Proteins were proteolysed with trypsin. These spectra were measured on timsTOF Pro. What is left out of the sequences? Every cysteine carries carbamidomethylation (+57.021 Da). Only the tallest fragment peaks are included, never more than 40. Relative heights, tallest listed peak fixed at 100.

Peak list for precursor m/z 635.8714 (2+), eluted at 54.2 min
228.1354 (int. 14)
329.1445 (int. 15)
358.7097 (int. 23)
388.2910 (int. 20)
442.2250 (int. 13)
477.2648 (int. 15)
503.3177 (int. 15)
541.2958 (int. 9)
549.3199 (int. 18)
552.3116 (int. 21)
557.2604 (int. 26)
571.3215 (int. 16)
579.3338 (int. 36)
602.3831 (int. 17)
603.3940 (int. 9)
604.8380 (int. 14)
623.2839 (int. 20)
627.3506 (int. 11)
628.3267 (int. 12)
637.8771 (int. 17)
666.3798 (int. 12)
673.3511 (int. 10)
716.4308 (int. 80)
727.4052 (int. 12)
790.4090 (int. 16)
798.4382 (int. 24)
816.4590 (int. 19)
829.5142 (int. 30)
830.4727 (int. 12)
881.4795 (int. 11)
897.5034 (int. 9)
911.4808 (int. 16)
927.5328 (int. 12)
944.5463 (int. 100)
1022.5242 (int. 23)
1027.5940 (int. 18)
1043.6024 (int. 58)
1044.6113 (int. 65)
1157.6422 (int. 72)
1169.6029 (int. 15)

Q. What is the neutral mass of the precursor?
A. 1269.728 Da, the result of (m/z minus 1.00728) times 2.

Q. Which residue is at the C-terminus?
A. Lysine [K].

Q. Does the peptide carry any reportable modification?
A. None.

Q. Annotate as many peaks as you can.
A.
ion	m/z
y3 +KLK	388.2910
y4 +D	503.3177
y5 +V	602.3831
y6 +N	716.4308
y7 +L	829.5142
y8 +D	944.5463
y9 +V	1043.6024
y10 +N	1157.6422
y10++	579.3338
b2 +IN	228.1354
b4 +VD	442.2250
y8-NH3	927.5328
prec-NH3++	627.3506
NVD internal	329.1445
y9 iso1	1044.6113

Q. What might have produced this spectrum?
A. INVDLNVDKLK [99%]

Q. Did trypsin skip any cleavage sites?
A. 1 found, after K9.